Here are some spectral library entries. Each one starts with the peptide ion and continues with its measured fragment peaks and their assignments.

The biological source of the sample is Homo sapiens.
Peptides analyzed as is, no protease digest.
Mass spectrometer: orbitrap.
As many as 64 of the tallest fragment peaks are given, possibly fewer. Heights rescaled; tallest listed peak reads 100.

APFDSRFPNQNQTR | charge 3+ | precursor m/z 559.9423
120.081	9	Imm-F
129.103	3	?
136.076	3	?
141.103	8	a2
159.077	2	?
169.097	5	b2
175.120	5	y1
185.093	1	?
201.123	2	?
215.139	1	?
217.077	2	?
217.134	6	int. PF-28
245.127	1	int. PF
261.156	1	?
498.281	3	?
518.270	2	y4
550.801	1	?
551.305	2	?
613.304	3	?
645.360	1	?
646.327	2	y5
726.388	1	?
742.404	2	?
755.867	2	?
804.391	2	?
813.417	4	?
857.424	3	y7
960.494	5	?
1004.494	2	y8
1230.598	5	y10-17
1247.623	61	y10
1345.621	5	y11-17
1362.651	51	y11
1396.665	1	?
1492.700	8	y12-17
1509.719	100	y12
1589.747	4	y13-17
1606.771	47	y13
Estimated confidence: firm

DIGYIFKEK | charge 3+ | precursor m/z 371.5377
83.978	1	?
84.046	3	Imm-E-18
84.082	10	Imm-K-17
86.097	70	Imm-L/I
88.040	8	a1
89.061	4	?
91.058	39	?
102.056	3	Imm-E
111.045	7	?
120.081	12	Imm-F
129.055	23	?
129.103	24	y1-18
130.087	2	y1-17
133.086	6	?
136.076	31	Imm-Y
141.102	7	?
147.066	26	?
147.113	3	y1
156.102	8	?
159.114	2	?
175.119	3	?
177.113	2	?
183.114	7	?
184.098	2	?
193.098	58	int. GY-28
201.124	100	a2
217.880	4	?
221.093	14	int. GY
226.155	2	?
229.118	5	b2
229.143	2	?
231.113	3	?
240.135	6	?
249.161	4	?
258.146	10	a3
268.191	2	?
268.979	5	?
276.160	11	?
283.147	2	?
285.010	49	?
303.020	9	?
318.146	2	?
332.704	5	y5^2
334.176	2	int. IGY
353.088	3	?
355.070	65	?
355.233	8	?
359.860	3	?
386.240	4	y3-18
404.250	12	y3
405.214	4	int. FKE
406.270	2	?
414.237	4	y6^2
459.287	9	?
468.213	2	?
485.346	6	?
500.288	2	?
518.297	5	int. IFKE
533.307	2	y4-18
551.320	44	y4
623.241	3	?
664.405	34	y5
884.491	13	y7
1007.558	19	?
Estimated confidence: firm